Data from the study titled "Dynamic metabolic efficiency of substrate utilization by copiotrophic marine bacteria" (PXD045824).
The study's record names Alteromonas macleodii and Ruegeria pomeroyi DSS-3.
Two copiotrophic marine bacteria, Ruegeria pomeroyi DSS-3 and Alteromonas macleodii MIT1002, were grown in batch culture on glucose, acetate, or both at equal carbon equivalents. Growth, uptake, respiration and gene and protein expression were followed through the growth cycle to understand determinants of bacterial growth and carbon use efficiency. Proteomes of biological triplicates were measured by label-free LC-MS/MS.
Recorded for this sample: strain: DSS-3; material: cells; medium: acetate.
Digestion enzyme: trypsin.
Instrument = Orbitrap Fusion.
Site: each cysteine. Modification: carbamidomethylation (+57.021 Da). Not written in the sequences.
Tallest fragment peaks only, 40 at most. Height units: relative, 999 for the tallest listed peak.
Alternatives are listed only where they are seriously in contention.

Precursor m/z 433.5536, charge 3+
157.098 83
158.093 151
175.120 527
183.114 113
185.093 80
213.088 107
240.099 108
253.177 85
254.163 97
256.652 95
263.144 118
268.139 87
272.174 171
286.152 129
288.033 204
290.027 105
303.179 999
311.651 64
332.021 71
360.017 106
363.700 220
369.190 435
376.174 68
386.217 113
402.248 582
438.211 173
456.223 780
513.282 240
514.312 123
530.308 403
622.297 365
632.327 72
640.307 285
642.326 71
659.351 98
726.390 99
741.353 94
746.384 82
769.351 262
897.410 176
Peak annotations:
mz,ion
175.120,y1 +R
303.179,y3 +GA
402.248,y4 +V
530.308,y5 +Q
659.351,y6 +E
746.384,y7 +S
254.163,b2 +RP
369.190,b3 +D
456.223,b4 +S
640.307,b6 +PS
769.351,b7 +E
897.410,b8 +Q
158.093,y1-17
286.152,y3-17
513.282,y5-17
642.326,y6-17
438.211,b4-18
268.139,b5-18^2+
622.297,b6-18
311.651,b6-18^2+
376.174,b7-18^2+
741.353,a7
157.098,int VG
185.093,int SP
213.088,int PD
Best match: RPDSPSEQVGAR
Probability correct: 99%
PTMs: none; Formula: C52H87N19O20; Share of listed intensity explained: 78%; Bond coverage: 9 of 11; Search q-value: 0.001; From protein: DNA ligase (ligA, Q5LST6); Residues: 56-67; Organism: Ruegeria pomeroyi; Observed mass: 1297.639 Da